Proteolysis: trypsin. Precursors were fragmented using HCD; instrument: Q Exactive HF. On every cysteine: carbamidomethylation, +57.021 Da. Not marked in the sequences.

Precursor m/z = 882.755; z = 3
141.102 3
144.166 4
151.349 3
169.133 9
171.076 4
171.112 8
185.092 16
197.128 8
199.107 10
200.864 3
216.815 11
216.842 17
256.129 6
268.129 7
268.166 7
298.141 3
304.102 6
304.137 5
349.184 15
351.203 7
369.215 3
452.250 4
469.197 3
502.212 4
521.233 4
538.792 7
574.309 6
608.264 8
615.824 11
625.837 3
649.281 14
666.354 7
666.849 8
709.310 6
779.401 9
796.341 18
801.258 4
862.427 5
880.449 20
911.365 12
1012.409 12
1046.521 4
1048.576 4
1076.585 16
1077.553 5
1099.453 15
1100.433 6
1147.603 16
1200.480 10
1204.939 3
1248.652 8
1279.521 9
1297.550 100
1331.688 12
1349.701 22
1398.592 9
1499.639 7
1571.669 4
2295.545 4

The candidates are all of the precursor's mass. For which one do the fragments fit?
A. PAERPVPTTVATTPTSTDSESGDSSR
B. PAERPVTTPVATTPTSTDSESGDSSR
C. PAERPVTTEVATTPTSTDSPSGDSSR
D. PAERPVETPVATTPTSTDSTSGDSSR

(D)
b and y ions matched: 5 for A, 5 for B, 4 for C and 22 for D.

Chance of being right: 99%
Fragment assignments:
141.102: a2
169.133: internal PV-CO
171.112: internal VA
197.128: internal PV
199.107: internal TP
268.166: internal PVA
298.141: b3
349.184: y3
369.215: internal TPVA
502.212: internal PTSTD
521.233: y5
538.792: b10^2+
574.309: b11^2+
608.264: y6
615.824: b12-H2O^2+
649.281: y13^2+
666.354: b13-H2O^2+
666.849: b13-NH3^2+
709.310: y7
779.401: b7
796.341: y8
862.427: b8-H2O
880.449: b8
911.365: y9
1012.409: y10
1048.576: a10
1076.585: b10
1099.453: y11
1147.603: b11
1200.480: y12
1248.652: b12
1279.521: y13-H2O
1297.550: y13
1331.688: b13-H2O
1349.701: b13
1398.592: y14
1499.639: y15